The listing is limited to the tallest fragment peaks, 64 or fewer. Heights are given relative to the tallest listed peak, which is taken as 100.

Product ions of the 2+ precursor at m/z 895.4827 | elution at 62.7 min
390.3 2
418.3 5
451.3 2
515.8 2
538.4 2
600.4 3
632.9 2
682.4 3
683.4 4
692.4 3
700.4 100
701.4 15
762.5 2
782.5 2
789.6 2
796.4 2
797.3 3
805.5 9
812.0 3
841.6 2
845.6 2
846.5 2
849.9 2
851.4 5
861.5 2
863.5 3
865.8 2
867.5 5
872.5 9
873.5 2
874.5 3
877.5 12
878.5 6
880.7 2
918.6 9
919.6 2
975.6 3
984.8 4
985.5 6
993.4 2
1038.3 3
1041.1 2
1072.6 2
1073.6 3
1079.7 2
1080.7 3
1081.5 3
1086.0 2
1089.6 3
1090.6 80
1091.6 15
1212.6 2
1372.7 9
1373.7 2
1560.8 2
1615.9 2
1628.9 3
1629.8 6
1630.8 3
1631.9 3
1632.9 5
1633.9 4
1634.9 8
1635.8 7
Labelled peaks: a1 at 390.3, b1 at 418.3, y6-H2O at 682.4, y6-NH3 at 683.4, b3 at 692.4, y6 at 700.4, y6 iso1 at 701.4, b4 at 805.5, y8 at 872.5, y8 iso1 at 873.5, b5 at 918.6, b5 iso1 at 919.6, b6 at 975.6, y9 at 985.5, b7-H2O at 1072.6, b7-NH3 at 1073.6, y10-H2O at 1080.7, b7 at 1090.6, b7 iso1 at 1091.6, y11 at 1212.6, y12 at 1372.7, y12 iso1 at 1373.7, b12 at 1615.9
Best candidate: (tmtpro)-IC(cam)NLLGDPNSQVR
Reliability: confident
Modified residues: a TMTpro tag on the N-terminus and carbamidomethylation on C2 | Theoretical neutral mass: 1788.9477 Da | Explained intensity: 68% | Protein: CLIP-associating protein 1 (CLASP1, Q7Z460) | Protein positions: 172-184 | Neutral mass: 1788.951 Da | Specificity: one end was not made by the enzyme

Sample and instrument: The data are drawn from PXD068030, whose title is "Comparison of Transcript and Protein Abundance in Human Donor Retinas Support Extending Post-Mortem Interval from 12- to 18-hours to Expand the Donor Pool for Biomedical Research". The sample was sourced from Homo sapiens. Experimental condition: material: retina (macular punch inferior to fovea); mixed in multiplex: post-mortem interval 12 h and 18 h, 7 donors; fraction: high pH fraction 30% acetonitrile. The protease used was trypsin. Fragmentation by CID; spectra measured on Orbitrap Eclipse. Fragment masses are of low resolution, good to about 0.5 m/z.